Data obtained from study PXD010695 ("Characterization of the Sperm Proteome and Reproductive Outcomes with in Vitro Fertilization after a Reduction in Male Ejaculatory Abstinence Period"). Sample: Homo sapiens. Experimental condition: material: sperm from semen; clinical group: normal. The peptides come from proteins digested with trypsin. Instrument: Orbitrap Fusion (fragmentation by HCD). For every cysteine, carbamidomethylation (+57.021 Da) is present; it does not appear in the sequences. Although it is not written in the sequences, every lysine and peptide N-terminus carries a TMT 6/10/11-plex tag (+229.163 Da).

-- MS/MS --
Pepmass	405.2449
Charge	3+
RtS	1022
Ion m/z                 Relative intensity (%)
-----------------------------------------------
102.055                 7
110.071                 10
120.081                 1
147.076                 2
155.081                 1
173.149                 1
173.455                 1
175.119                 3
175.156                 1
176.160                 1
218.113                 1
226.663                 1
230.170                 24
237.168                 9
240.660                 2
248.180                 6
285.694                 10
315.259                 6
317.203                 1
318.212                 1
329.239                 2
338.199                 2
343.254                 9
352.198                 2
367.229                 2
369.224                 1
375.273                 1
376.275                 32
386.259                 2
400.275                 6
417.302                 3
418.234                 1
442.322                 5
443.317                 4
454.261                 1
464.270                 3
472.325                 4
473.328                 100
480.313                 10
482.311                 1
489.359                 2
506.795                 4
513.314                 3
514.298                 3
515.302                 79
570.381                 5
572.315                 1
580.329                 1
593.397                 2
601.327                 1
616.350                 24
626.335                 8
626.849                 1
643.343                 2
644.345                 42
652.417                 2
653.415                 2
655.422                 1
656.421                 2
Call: IGDEPPK (very strong)
Modified residues: only the fixed ones | Formula: C49[13C]8H94N10[15N]2O16 | Monoisotopic mass: 1212.7120 Da | Matched intensity: 77% | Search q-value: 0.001 | Taxon: Homo sapiens | Precursor neutral mass: 1212.713 Da
Identified fragments: 102.055 (imm E) | 230.170 (whole tag) | 237.168 (y2++) | 285.694 (y3++) | 315.259 (a1+) | 343.254 (b1+) | 376.275 (y1+) | 400.275 (b2+) | 473.328 (y2+) | 515.302 (b3+) | 570.381 (y3+) | 616.350 (a4+) | 626.335 (b4-H2O+) | 644.345 (b4+)